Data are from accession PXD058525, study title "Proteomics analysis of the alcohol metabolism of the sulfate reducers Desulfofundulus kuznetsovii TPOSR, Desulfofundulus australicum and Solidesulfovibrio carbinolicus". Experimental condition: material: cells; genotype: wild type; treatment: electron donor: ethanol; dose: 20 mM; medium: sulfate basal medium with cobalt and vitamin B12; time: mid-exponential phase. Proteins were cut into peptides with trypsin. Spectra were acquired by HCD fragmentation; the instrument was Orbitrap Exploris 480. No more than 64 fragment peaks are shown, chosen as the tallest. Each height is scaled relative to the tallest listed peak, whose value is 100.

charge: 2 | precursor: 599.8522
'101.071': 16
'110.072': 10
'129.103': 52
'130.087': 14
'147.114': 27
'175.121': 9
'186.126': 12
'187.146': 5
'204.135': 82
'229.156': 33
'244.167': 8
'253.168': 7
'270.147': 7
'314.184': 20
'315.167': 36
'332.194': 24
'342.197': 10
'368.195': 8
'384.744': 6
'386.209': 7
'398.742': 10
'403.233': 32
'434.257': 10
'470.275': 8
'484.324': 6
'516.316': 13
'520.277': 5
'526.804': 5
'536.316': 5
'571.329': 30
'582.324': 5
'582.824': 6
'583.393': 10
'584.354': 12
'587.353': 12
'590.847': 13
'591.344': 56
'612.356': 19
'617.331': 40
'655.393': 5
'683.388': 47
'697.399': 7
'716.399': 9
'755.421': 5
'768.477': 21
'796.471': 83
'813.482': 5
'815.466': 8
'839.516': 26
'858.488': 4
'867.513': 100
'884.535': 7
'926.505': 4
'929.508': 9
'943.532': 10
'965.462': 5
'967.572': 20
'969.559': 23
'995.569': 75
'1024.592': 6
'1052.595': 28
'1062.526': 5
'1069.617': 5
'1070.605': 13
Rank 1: LRENVALAQGK (99%)
Modifications: none
Precursor mass error: +5.7 ppm
Share of listed intensity explained: 75%
Cleavages seen: 7 of 10
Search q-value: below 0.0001
Protein: Chemotaxis protein (C3Y92_15875, A0A4P6HT67)
Residues: 109-119
Precursor neutral mass: 1197.690 Da
Order not fixed by the main ion series: L1-R2, E3-V5
Annotation: 867.513 = b8, 796.471 = b7, 204.135 = y2, 995.569 = b9, 591.344 = precursor-NH3 2+, 129.103 = y1-H2O, 683.388 = b6, 315.167 = y3-NH3, 403.233 = y4, 1052.595 = b10, 147.114 = y1, 839.516 = a8, 332.194 = y3, 768.477 = a7, 967.572 = a9, 314.184 = y3-H2O, 612.356 = b5, 101.071 = Q immonium, 130.087 = y1-NH3, 590.847 = precursor-H2O 2+, 516.316 = y5, 584.354 = a5, 186.126 = y2-H2O, 587.353 = y6, 342.197 = b6 2+, 398.742 = b7 2+, 434.257 = b8 2+, 929.508 = y9, 253.168 = b2-NH3, 386.209 = y4-NH3, 1024.592 = a10, 655.393 = a6, 526.804 = b10 2+
Apparently also in the isolation window: KKQVVPPFEK/2 at m/z 600.36, with 484.324 = b4, 520.277 = y4, 583.393 = b5, 617.331 = y5, 716.399 = y6, 815.466 = y7, 943.532 = y8